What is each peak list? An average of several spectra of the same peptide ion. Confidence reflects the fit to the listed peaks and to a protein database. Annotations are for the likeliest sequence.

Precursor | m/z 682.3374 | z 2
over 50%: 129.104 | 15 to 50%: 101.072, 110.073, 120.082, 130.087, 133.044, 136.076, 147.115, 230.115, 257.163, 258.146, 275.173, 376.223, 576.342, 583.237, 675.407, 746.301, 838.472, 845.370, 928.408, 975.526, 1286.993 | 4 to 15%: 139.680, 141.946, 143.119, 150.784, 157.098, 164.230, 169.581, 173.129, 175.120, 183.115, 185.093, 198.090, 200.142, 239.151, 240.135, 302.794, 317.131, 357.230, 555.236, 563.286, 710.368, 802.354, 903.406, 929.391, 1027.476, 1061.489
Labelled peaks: 147.115 [y1], 275.173 [y2], 376.223 [y3], 576.342 [y5], 675.407 [y6], 838.472 [y7], 975.526 [y8], 129.104 [y1-H2O], 130.087 [y1-NH3], 257.163 [y2-H2O], 258.146 [y2-NH3], 101.072 [immonium Q], 110.073 [immonium H], 136.076 [immonium Y]
Leading candidate: IC[+43.0058]EHYVTVTQK - 99%
Explained intensity: 50% | Organism: Escherichia coli | Residues whose order the peaks leave open: I1-E3, T7-V8

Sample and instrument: Sample: Escherichia coli. MS2 fragmentation method: HCD.